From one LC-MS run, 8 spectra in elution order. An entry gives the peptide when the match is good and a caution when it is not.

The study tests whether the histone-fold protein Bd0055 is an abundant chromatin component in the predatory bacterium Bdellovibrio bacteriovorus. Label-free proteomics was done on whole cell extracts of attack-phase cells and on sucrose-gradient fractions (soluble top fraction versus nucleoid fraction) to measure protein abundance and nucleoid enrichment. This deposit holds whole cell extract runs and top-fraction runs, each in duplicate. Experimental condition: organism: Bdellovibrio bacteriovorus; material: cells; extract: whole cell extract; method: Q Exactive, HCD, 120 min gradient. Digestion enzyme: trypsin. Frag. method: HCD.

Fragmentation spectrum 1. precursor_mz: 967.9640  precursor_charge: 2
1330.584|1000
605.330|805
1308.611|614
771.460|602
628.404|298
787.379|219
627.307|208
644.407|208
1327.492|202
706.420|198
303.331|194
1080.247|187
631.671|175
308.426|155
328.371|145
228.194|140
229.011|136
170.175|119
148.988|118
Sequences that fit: no reliable match

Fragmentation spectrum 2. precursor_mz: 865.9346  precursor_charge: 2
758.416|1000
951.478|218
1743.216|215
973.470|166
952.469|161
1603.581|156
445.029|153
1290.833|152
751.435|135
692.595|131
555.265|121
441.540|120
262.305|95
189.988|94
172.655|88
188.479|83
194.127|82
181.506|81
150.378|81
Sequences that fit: no reliable match

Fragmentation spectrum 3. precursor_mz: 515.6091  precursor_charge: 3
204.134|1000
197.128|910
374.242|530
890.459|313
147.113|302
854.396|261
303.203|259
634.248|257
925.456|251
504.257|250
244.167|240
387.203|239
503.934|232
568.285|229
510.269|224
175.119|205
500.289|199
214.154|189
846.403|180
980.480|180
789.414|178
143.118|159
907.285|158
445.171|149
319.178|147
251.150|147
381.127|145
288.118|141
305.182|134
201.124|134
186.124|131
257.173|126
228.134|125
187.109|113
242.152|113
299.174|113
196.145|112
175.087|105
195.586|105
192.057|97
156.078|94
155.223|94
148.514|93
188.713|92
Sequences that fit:
- QIYLHTDATQAVGK | high, 90%
Annotated peaks: [(147.113, "y1"), (204.134, "y2"), (303.203, "y3"), (374.242, "y4"), (789.414, "y8"), (890.459, "y9"), (242.152, "b2"), (186.124, "y2-H2O"), (187.109, "y2-NH3"), (387.203, "b3-H2O"), (500.289, "b4-H2O"), (319.178, "b5-H2O++"), (854.396, "b7-NH3"), (925.456, "b8-NH3"), (214.154, "a2"), (228.134, "int. AVG"), (251.150, "int. LH"), (288.118, "int. TDA"), (299.174, "int. QAV")]

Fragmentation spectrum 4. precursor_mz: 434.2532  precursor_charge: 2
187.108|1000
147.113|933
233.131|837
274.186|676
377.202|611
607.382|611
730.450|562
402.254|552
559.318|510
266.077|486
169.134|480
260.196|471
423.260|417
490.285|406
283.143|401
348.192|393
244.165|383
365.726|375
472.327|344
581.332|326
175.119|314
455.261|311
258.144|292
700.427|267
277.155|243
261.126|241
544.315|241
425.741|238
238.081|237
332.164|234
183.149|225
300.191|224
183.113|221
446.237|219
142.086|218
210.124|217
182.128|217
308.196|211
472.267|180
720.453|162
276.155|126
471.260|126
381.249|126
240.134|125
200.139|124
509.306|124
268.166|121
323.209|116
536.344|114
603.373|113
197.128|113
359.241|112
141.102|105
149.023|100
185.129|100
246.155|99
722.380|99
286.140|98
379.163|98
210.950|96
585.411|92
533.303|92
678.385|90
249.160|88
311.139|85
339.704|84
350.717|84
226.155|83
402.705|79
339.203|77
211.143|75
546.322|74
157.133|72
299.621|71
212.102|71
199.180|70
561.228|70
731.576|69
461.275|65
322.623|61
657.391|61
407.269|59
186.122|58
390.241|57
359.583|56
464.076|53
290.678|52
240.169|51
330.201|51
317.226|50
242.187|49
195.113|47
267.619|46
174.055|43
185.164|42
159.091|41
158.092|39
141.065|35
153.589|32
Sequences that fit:
- M[+15.9949]LAIYLK | high, 90%
Annotated peaks: [(147.113, "y1"), (260.196, "y2"), (423.260, "y3"), (536.344, "y4"), (607.382, "y5"), (261.126, "b2"), (332.164, "b3"), (242.187, "y2-H2O"), (197.128, "b2-CH4SO"), (268.166, "b3-CH4SO"), (381.249, "b4-CH4SO"), (544.315, "b5-CH4SO"), (233.131, "a2"), (402.254, "precursor-CH4SO++"), (425.741, "precursor-NH3++"), (348.192, "int. AIY"), (390.241, "int. IYL"), (461.275, "int. LAIY")]

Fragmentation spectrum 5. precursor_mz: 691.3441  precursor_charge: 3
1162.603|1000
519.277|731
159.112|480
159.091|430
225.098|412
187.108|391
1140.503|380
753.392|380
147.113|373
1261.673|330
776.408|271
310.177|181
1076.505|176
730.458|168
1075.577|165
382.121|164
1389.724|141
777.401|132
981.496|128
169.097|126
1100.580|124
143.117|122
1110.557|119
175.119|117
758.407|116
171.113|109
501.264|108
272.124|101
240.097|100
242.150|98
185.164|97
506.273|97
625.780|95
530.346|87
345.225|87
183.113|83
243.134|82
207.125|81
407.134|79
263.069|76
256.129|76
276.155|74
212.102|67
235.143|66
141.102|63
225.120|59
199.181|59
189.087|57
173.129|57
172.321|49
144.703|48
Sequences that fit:
- HSPALAQAWEDLPHPTSSK | high, 90%
Annotated peaks: [(147.113, "y1"), (519.277, "y5"), (753.392, "y7"), (981.496, "y9"), (1110.557, "y10"), (225.098, "b2"), (506.273, "b5"), (776.408, "b8"), (501.264, "y5-H2O"), (758.407, "b8-H2O"), (256.129, "int. SPA"), (159.091, "Imm-W")]

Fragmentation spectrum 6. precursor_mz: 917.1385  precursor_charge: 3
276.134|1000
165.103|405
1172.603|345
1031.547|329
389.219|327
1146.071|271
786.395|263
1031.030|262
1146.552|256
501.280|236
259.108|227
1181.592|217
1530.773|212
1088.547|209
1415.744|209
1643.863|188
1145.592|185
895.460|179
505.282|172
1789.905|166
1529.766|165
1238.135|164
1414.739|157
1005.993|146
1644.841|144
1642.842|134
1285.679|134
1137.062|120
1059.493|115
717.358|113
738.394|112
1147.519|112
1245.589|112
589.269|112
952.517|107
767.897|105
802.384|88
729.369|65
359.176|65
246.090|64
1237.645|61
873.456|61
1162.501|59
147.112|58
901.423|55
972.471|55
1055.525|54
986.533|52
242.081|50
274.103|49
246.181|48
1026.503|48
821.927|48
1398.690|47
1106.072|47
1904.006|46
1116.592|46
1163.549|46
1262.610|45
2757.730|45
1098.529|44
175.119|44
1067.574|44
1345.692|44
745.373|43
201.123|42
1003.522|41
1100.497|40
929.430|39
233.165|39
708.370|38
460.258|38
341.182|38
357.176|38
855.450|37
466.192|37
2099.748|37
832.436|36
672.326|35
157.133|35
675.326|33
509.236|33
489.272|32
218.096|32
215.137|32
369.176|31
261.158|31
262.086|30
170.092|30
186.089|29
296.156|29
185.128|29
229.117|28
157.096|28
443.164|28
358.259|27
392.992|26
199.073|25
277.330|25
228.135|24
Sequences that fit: no peptide assigned
Some peaks fit a peptide that may have been co-isolated: NMITGAAQM[+15.9949]DGAILVVSSADGPMPQTR, charge 3, m/z 916.44; its peaks: y1 175.119, b2 246.090, b3 359.176, y4 501.280, y6 729.369, y7 786.395, y8 901.423, y10 1059.493, y12 1245.589

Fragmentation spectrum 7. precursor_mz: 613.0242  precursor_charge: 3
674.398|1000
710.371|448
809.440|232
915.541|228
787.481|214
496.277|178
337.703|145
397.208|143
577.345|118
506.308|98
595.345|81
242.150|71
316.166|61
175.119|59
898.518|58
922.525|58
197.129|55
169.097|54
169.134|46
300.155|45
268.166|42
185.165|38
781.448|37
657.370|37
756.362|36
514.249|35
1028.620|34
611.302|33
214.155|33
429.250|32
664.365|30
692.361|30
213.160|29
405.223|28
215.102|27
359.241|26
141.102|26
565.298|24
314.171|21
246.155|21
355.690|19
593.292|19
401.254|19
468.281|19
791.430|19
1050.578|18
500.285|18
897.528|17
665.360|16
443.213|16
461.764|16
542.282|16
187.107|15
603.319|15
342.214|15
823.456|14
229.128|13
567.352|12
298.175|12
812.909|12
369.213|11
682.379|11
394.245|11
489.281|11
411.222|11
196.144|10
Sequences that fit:
- PVAEVVDVIQLPAFLAR | high, 90%
Annotated peaks: [(175.119, "y1"), (246.155, "y2"), (359.241, "y3"), (506.308, "y4"), (577.345, "y5"), (674.398, "y6"), (337.703, "y6++"), (787.481, "y7"), (394.245, "y7++"), (915.541, "y8"), (1028.620, "y9"), (197.129, "b2"), (268.166, "b3"), (397.208, "b4"), (496.277, "b5"), (595.345, "b6"), (710.371, "b7"), (809.440, "b8"), (922.525, "b9"), (1050.578, "b10"), (229.128, "y2-NH3"), (342.214, "y3-NH3"), (489.281, "y4-NH3"), (657.370, "y6-NH3"), (898.518, "y8-NH3"), (692.361, "b7-H2O"), (791.430, "b8-H2O"), (169.134, "a2"), (369.213, "a4"), (468.281, "a5"), (567.352, "a6"), (682.379, "a7"), (781.448, "a8"), (141.102, "int. PA-CO"), (169.097, "int. PA"), (185.165, "int. VI-CO"), (187.107, "int. VD-CO"), (213.160, "int. VI"), (214.155, "int. IQ-CO"), (215.102, "int. VD"), (242.150, "int. IQ"), (300.155, "int. VAE"), (314.171, "int. VVD"), (316.166, "int. PAF"), (429.250, "int. LPAF"), (443.213, "int. EVVD"), (500.285, "int. PAFLA")]

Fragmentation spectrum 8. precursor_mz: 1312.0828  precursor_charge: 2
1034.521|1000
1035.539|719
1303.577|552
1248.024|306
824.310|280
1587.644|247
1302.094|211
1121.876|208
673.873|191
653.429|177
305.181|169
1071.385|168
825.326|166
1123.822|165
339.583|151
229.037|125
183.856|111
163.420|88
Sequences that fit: not identified